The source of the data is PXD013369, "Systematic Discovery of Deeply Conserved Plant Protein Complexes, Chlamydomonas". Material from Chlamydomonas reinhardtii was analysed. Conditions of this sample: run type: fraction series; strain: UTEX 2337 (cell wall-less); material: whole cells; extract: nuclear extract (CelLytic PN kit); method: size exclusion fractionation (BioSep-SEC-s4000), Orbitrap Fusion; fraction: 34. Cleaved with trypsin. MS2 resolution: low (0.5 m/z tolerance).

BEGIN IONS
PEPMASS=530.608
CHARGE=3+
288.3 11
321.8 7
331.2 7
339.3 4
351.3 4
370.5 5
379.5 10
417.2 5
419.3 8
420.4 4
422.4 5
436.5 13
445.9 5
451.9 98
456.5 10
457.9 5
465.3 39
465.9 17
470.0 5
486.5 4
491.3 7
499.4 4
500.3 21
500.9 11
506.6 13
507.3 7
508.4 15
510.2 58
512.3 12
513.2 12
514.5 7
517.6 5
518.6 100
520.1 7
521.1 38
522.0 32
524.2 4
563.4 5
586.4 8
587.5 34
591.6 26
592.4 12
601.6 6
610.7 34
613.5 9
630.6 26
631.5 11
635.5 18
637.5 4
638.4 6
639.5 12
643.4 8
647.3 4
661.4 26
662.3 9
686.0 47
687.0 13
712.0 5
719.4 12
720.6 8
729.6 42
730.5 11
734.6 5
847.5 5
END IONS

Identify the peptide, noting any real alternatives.
HTGHDLPLQATPFR
Reliability: confident

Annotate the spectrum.
419.3	y3
436.5	b8++
456.5	y8-H2O++
465.3	y8++
500.3	b9++
586.4	b11++
591.6	y5
592.4	y5 isotope
643.4	b6-H2O
661.4	b6
662.3	b6 isotope
719.4	y6

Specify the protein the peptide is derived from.
Phosphoenolpyruvate carboxylase 2 (Ppc2, Q6R2V6), residues 249 to 262; it is shared, with other genes numbering 1.